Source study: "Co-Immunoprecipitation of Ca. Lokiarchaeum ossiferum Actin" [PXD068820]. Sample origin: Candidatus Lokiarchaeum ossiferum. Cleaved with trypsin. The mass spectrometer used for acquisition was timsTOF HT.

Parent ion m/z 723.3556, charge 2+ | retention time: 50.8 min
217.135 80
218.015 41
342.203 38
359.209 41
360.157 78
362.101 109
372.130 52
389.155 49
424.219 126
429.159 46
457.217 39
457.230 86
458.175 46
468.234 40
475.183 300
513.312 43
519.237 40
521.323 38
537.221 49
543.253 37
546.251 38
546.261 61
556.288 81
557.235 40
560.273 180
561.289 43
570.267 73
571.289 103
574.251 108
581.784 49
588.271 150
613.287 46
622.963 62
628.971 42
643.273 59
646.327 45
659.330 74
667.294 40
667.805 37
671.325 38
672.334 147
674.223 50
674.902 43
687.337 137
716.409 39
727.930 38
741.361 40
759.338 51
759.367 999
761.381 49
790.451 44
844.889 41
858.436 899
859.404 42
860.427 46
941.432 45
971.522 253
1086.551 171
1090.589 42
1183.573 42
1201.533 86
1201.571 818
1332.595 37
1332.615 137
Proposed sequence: IMDDLVSTFYNK
Conf.: 99%
Close rivals: none in contention
Modified residues: none
Explained intensity: 69%
Species: Candidatus Lokiarchaeum
Peak identities: 217.135 -> a2, 360.157 -> b3, 362.101 -> int(MDD), 424.219 -> y3, 475.183 -> b4, 560.273 -> a5, 570.267 -> b5-H2O, 571.289 -> y4, 588.271 -> b5, 672.334 -> y5, 687.337 -> b6, 741.361 -> y6-H2O, 759.367 -> y6, 858.436 -> y7, 971.522 -> y8, 1086.551 -> y9, 1183.573 -> y10-H2O, 1201.571 -> y10, 1332.615 -> y11